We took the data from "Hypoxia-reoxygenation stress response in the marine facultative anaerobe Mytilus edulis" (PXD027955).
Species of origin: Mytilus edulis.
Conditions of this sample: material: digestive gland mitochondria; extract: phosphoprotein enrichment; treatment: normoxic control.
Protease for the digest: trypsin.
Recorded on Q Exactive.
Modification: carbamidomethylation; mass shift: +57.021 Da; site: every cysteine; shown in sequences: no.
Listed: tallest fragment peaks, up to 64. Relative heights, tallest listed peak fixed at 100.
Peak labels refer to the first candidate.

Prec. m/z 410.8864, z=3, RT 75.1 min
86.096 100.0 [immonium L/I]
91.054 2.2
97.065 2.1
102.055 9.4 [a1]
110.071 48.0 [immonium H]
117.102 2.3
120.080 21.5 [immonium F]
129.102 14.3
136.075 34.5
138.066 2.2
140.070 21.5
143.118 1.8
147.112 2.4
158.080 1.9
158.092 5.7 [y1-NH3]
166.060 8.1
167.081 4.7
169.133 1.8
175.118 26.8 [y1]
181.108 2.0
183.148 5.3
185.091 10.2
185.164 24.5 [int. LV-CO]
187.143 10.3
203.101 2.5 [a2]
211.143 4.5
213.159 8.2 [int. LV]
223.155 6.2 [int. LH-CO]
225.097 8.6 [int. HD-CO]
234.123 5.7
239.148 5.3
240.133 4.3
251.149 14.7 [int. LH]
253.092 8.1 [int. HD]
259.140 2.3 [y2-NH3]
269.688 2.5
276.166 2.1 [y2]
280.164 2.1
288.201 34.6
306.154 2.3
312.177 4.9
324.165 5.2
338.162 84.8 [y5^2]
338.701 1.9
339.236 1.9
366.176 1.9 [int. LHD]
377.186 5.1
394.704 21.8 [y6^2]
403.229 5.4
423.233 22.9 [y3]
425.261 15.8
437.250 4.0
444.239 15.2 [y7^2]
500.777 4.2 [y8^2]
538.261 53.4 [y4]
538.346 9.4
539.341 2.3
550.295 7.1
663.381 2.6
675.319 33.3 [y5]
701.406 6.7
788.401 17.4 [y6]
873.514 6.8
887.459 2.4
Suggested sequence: ETLVLHDFTR
Probability correct: 0.99
Alternative assignments: none close
Chemical formula: C55H87N15O17; Calculated mass: 1229.6404 Da; Precursor mass error: -2.5 ppm; Matched intensity: 67%; Bonds covered: 8 of 9; Precursor neutral mass: 1229.637 Da; Stretches of unproven order: E1-T2